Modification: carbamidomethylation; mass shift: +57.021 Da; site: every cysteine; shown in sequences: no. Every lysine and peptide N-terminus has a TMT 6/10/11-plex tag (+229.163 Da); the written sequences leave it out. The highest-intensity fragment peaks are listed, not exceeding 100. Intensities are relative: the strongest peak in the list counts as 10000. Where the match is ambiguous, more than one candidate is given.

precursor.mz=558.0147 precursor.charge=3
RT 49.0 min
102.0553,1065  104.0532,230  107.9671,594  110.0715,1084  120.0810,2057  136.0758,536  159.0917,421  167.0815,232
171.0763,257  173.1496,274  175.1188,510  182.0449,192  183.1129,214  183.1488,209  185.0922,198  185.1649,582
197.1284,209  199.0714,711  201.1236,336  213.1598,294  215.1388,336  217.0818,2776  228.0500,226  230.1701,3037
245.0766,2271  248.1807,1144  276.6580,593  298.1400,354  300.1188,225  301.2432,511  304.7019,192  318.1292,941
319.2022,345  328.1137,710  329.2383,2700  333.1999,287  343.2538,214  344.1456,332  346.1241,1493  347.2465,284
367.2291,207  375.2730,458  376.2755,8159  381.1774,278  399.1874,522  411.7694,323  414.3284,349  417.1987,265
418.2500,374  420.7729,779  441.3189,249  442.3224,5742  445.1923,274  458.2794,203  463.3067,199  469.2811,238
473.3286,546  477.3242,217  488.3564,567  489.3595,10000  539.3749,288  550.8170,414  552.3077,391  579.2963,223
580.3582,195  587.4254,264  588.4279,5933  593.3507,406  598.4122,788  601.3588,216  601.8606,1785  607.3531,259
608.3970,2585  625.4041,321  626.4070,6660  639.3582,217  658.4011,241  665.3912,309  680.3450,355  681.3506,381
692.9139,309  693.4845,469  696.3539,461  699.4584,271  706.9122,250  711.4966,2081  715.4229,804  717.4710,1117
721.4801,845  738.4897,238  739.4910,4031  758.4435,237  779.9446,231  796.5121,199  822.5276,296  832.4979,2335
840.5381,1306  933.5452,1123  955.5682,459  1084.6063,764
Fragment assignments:
489.3595,y2
376.2755,y1
626.4070,b4
588.4279,y3
442.3224,b2
739.4910,b5
230.1701,tag ion
217.0818,int TN[+0.9840]
329.2383,b1
608.3970,b4-H2O
832.4979,y5
245.0766,int N[+0.9840]E
711.4966,a5
346.1241,int TN[+0.9840]E
840.5381,b6
933.5452,y6
717.4710,y4
102.0553,imm(E)
721.4801,b5-H2O
598.4122,a4
1084.6063,b8
199.0714,int TN[+0.9840]-H2O
328.1137,int TN[+0.9840]E-H2O
185.1649,int VL-CO
301.2432,a1
955.5682,b7
414.3284,a2
201.1236,int SI
215.1388,int IT
344.1456,int N[+0.9840]EV
822.5276,b6-H2O
213.1598,int VL
539.3749,b3
445.1923,int TN[+0.9840]EV
699.4584,y4-H2O
417.1987,int SITN[+0.9840]
607.3531,y9-NH3++
167.0815,int PS-H2O
183.1129,int SI-H2O
197.1284,int IT-H2O
185.0922,int PS
Ranking:
* VLPSITN[+0.9840]EVLK [secure]
Molecular formula: C71[13C]8H136N14[15N]2O22
Calculated mass: 1671.0224 Da
Precursor mass error: -0.1 ppm
Intensity explained: 75%
Measured neutral mass: 1671.022 Da
Residues whose order the peaks leave open: none

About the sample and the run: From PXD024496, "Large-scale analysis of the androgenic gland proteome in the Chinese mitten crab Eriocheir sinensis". The sample originates from Eriocheir sinensis. Sample details: material: androgenic gland. Proteins were cut into peptides with trypsin. Instrument = Q Exactive HF; fragmentation = HCD.